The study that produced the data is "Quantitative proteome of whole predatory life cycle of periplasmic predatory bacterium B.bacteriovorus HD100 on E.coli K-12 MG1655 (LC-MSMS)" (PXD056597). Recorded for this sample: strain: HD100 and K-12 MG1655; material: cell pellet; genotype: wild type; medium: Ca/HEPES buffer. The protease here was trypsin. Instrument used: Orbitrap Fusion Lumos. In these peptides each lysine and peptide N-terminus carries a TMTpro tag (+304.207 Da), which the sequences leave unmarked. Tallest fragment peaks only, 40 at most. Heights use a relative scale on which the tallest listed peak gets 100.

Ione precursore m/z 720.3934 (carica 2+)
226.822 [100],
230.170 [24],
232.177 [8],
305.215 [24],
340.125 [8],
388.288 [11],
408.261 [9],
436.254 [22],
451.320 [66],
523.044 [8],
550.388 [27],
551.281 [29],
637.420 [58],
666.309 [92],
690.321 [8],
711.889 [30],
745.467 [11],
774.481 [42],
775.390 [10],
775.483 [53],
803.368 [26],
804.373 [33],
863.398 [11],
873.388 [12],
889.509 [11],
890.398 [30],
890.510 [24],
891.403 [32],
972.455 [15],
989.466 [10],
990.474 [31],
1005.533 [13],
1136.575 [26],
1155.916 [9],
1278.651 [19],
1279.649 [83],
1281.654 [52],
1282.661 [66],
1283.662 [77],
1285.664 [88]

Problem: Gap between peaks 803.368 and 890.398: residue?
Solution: The peaks are 87.030 apart, matching serine (S) with residue mass 87.032.

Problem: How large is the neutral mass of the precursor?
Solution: Evaluating 2 × (m/z − 1.00728) gives 1438.772 Da.

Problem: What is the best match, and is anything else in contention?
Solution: MDDHSVK
Posterior probability: 0.99

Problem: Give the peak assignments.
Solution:
mz,ion
305.22,cleaved tag
340.13,int. DHS
408.26,a1
436.25,b1
451.32,y1
550.39,y2
551.28,b2
637.42,y3
666.31,b3
774.48,y4
803.37,b4
889.51,y5
890.40,b5
891.40,b5+i
989.47,b6

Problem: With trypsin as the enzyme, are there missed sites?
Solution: There are none.

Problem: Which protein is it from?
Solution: Glutamate dehydrogenase (Bd0717, Q6MPX2), residues 53 to 59.